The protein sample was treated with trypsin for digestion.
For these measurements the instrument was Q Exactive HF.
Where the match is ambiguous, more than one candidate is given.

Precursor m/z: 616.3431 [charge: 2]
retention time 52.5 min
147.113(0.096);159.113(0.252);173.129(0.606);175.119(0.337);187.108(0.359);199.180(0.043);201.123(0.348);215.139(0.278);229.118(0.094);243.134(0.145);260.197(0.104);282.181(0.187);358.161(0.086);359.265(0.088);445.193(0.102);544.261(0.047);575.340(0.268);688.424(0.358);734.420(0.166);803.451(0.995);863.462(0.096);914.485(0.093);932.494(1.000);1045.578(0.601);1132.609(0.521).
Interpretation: VSLEN[Deamidated]LTDVLK
ID confidence: high, 99%
Formula: C54H94N12O20
Error: +0.7 ppm
Backbone bonds with an ion: 9 of 10
Labelled peaks:
147.113(0.096) (y1);159.113(0.252) (a2);173.129(0.606) (int(SL-CO));175.119(0.337) (n/a);187.108(0.359) (b2);199.180(0.043) (n/a);201.123(0.348) (int(SL));215.139(0.278) (int(LT));229.118(0.094) (int(N[Deamidated]L));243.134(0.145) (int(LE));260.197(0.104) (y2);282.181(0.187) (b3-H2O);358.161(0.086) (int(LEN[Deamidated]));359.265(0.088) (y3);445.193(0.102) (int(SLEN[Deamidated]));544.261(0.047) (b5);575.340(0.268) (y5);688.424(0.358) (y6);734.420(0.166) (n/a);803.451(0.995) (y7);863.462(0.096) (n/a);914.485(0.093) (y8-H2O);932.494(1.000) (y8);1045.578(0.601) (y9);1132.609(0.521) (y10).